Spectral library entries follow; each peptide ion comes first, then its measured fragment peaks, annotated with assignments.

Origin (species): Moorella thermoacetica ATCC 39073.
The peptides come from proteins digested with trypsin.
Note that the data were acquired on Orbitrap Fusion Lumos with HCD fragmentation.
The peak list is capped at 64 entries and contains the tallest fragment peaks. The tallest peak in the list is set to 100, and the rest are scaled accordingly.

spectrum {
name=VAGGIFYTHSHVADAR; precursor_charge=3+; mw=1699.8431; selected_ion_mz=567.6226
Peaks
{244.1083, 100}
{246.1562, 61} "y2"
{721.3265, 60}
{300.0974, 58}
{720.3229, 57}
{143.1182, 38} "a2"
{545.1889, 37}
{656.3257, 33}
{733.3380, 28}
{652.3121, 28} "y11^2+"
{129.1025, 27}
{385.1862, 27}
{755.3826, 26} "y7"
{159.0916, 24}
{175.1188, 23} "y1"
{765.8715, 22} "y14^2+"
{993.4914, 20} "y9"
{136.0760, 19} "imm Y"
{171.1129, 18} "b2"
{892.4365, 18} "y8"
{147.1129, 16}
{494.2338, 16}
{361.1631, 15}
{801.4011, 15} "y15^2+"
{1156.5530, 15} "y10"
{668.3507, 15} "y6"
{360.6660, 14}
{271.1769, 13}
{604.2849, 13}
{110.0716, 12} "imm H"
{204.1345, 12}
{933.4592, 12}
{178.2372, 12}
{890.4005, 11}
{603.2828, 11}
{120.0807, 11} "imm F"
{317.2189, 11}
{732.3512, 10}
{178.2575, 10}
{846.4286, 10}
{529.2050, 10}
{228.1353, 9} "b3"
{558.2344, 9}
{531.2954, 9} "y5"
{175.0880, 9}
{715.3307, 9}
{833.4135, 8}
{130.0859, 8}
{571.2885, 8}
{432.2226, 8} "y4"
{494.6937, 8}
{918.4314, 8}
{1058.4697, 8}
{1033.4720, 8}
{1285.6085, 8} "y11-H2O"
{285.1569, 7} "b4"
{446.7256, 7} "y8^2+"
{762.3715, 7}
{497.2464, 7} "y9^2+"
{475.2261, 7}
{299.1724, 7} "internal AGGI"
{1034.4611, 7}
{322.1408, 7}
{891.4301, 7}
}
Reliability: 99%

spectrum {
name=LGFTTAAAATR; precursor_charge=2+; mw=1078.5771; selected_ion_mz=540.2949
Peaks
{661.3638, 100} "y7"
{762.4106, 91} "y8"
{560.3157, 76} "y6"
{120.0811, 58} "imm F"
{489.2790, 54} "y5"
{966.5023, 52} "y10"
{689.3598, 49}
{802.4418, 40}
{225.0984, 40}
{250.1192, 36}
{507.7419, 33}
{136.0760, 25}
{175.1198, 25} "y1"
{418.2425, 21} "y4"
{909.4788, 19} "y9"
{353.1568, 19}
{452.2244, 18}
{129.1024, 17}
{110.0716, 16}
{147.1133, 16}
{478.7018, 15}
{360.1983, 14}
{278.1130, 14}
{171.1132, 13} "b2"
{446.2405, 12} "y9-H2O^2+"
{363.6984, 12}
{200.1394, 12}
{130.0866, 12}
{178.2455, 12}
{215.1389, 11}
{588.3100, 11}
{620.3134, 11}
{221.1290, 11} "internal FT-CO"
{500.7167, 11}
{498.7422, 10}
{347.2036, 10} "y3"
{475.2219, 10}
{233.1279, 9}
{173.1286, 9}
{679.2788, 9}
{639.3870, 9}
{318.1806, 9} "b3"
{249.1243, 9} "internal FT"
{477.7238, 9}
{391.1942, 8}
{807.4308, 8}
{251.1509, 8}
{522.2863, 8}
{201.1237, 8}
{474.7479, 8} "y10-H2O^2+"
{818.4418, 8}
{583.8171, 7}
{975.4919, 7}
{288.1343, 7} "internal GFT-H2O"
{531.2864, 7} "p-H2O^2+"
{306.1461, 7} "internal GFT"
{143.1182, 7} "a2"
{499.2344, 7}
{258.1454, 7}
{183.1132, 7}
{401.2207, 6} "b4-H2O"
{276.1600, 6}
{502.3268, 6}
{185.0922, 6}
}
Reliability: 99%